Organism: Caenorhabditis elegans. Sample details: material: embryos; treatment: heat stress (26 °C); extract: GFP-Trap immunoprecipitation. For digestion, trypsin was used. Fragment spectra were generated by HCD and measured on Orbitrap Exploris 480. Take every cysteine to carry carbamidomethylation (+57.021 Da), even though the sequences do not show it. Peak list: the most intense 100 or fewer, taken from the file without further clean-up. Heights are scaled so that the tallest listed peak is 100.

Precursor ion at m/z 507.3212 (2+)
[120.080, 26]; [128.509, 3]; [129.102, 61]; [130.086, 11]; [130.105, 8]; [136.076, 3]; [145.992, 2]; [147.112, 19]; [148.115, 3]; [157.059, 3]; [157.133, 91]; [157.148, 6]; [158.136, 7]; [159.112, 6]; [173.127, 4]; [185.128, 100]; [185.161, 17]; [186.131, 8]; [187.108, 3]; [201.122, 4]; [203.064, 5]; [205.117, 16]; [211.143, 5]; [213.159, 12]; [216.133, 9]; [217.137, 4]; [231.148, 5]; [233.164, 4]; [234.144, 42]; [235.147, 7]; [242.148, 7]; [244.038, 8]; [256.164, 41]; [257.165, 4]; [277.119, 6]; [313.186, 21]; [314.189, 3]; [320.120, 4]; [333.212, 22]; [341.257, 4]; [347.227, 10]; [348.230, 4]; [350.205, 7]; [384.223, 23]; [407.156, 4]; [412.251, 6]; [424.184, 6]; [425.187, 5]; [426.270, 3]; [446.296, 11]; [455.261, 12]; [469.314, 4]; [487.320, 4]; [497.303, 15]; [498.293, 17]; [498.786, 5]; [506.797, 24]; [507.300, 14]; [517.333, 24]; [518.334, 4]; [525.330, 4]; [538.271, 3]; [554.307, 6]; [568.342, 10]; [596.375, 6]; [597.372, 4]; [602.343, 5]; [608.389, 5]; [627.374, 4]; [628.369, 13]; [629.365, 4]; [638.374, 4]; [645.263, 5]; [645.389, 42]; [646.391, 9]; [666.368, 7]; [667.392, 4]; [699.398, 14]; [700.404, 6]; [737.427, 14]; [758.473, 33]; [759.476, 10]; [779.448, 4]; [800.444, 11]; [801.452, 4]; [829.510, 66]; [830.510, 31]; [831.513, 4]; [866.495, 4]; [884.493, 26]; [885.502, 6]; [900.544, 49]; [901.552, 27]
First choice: IAALQAIVSK (confidence 0.99)
Chemical formula: C46H84N12O13 | Calculated mass: 1012.6281 Da | Mass error: -0.2 ppm | Protein: ANK_REP_REGION domain-containing protein (CELE_T07C4.3, A0A8S4SL88) | Species: Caenorhabditis elegans | Neutral mass: 1012.628 Da
Ions assigned: y1 147.112 | y2 234.144 | y3 333.212 | y4 446.296 | y5 517.333 | y6 645.389 | y7 758.473 | y8 829.510 | y9 900.544 | b2 185.128 | b3 256.164 | b5 497.303 | b6 568.342 | y1-H2O 129.102 | y1-NH3 130.086 | y2-H2O 216.133 | y6-H2O 627.374 | y6-NH3 628.369 | a2 157.133 | a5 469.314 | internal-VS-CO 159.112 | internal-VS 187.108 | internal-IV 213.159 | internal-LQ 242.148 | internal-ALQ 313.186 | internal-AALQ 384.223 | internal-QAIV 412.251 | internal-LQAI 426.270 | y1-H2O 13C 130.105 | y1 13C 148.115 | a2 13C 158.136 | b2 13C 186.131 | y2 13C 235.147 | b3 13C 257.165 | internal-ALQ 13C 314.189 | y5 13C 518.334 | y6 13C 646.391 | y7 13C 759.476 | y8 13C 830.510 | y8 13C2 831.513 | y9 13C 901.552